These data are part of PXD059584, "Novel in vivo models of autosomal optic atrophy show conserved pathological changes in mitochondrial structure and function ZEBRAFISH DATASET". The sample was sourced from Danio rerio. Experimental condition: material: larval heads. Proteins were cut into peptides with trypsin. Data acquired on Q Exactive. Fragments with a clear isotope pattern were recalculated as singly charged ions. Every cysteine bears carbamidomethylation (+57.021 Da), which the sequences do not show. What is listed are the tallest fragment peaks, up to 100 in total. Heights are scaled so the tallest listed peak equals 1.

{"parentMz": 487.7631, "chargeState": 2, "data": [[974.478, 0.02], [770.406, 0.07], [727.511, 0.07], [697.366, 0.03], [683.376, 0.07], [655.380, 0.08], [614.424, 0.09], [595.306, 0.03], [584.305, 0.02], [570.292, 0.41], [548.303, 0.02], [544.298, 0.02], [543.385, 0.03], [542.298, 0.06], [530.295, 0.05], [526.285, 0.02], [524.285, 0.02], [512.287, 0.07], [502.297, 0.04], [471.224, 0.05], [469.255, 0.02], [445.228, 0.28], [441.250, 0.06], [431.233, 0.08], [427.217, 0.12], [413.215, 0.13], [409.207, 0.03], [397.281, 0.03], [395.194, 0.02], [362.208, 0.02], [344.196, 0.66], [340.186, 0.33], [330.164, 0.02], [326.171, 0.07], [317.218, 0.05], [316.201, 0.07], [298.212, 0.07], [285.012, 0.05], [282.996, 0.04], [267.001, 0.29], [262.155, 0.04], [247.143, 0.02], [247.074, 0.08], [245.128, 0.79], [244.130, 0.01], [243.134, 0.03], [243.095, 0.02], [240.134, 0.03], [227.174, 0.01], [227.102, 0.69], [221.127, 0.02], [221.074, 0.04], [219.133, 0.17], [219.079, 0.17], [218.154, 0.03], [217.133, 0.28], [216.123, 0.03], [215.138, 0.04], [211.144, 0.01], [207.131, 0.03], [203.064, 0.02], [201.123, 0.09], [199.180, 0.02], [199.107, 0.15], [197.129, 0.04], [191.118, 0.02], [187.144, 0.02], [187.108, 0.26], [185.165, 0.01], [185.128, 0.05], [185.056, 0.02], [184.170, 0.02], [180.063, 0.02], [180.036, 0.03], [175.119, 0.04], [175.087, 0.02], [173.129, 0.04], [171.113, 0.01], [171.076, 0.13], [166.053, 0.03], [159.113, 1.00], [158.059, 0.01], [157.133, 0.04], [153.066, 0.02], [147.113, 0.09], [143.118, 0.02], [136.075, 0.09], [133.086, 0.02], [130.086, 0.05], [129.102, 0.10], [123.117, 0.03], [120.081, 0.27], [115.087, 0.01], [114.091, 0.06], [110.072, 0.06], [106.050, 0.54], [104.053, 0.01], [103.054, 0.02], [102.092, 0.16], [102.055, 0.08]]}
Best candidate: SVPFVPELS
Probability: 98%
PTMs: none | Intensity explained: 49% | Cleavages seen: 5 of 8 | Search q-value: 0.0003 | Specificity: one end was not made by the enzyme
What each peak is: 102.055: E immonium, 106.050: y1, 120.081: F immonium, 159.113: a2, 187.108: b2, 201.123: y2-H2O, 219.133: y2, 326.171: internal VPE, 330.164: y3-H2O, 340.186: internal PEL, 344.196: internal VPF, 413.215: b4-H2O, 427.217: y4-H2O, 431.233: b4, 441.250: internal PFVP, 445.228: y4, 512.287: b5-H2O, 526.285: y5-H2O, 530.295: b5, 544.298: y5, 570.292: internal PFVPE, 683.376: internal PFVPEL, 770.406: y7-H2O